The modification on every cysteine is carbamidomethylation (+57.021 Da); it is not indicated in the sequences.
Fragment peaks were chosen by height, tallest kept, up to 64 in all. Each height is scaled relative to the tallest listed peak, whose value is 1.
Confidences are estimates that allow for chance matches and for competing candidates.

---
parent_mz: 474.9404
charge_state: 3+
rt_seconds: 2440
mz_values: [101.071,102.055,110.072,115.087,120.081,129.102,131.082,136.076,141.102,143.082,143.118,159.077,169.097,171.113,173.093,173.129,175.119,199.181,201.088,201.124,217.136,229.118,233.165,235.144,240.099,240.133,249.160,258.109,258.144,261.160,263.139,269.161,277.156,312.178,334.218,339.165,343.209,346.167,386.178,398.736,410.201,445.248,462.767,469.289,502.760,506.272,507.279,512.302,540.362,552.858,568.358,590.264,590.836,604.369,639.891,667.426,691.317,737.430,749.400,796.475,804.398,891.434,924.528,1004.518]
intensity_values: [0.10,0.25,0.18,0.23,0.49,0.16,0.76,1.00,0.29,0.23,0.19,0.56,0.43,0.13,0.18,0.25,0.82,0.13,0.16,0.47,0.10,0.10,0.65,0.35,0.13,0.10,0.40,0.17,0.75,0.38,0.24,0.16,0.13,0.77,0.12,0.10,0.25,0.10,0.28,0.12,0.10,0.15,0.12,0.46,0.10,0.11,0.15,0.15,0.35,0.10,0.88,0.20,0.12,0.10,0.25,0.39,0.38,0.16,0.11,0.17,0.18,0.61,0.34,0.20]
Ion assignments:
258.144: y3 +PAA
469.289: b4
235.144: b4^2+
568.358: b5 +V
667.426: b6 +V
334.218: b6^2+
796.475: b7 +E
398.736: b7^2+
924.528: b8 +Q
462.767: b8^2+
512.302: b9^2+ +V
143.082: y2-H2O
240.133: y3-H2O
120.081: b2-NH3^2+
540.362: a5
101.071: immonium Q
102.055: immonium E
Possible peptides:
  RVVNVVEQVAAPAA	secure
Mods: none
Molecular formula: C62H107N19O19
Matched intensity: 29%
Bond coverage: 7 of 13
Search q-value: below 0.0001
Source protein: Large ribosomal subunit protein bL27 (rpmA, Q0RPF7)
Position in protein: 76-89
Taxon: Frankia alni
Likely co-fragmented peptide: SAVYLSLTYDHR [z=3] - b2 159.077, y1 175.119, y2 312.178, y5 691.317, y6 804.398, y7 891.434, y8 1004.518

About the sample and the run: Sample: Frankia alni ACN14a. Conditions of this sample: strain: ACN14a. Peptides were generated by digestion with trypsin. The peptides were measured on Q Exactive.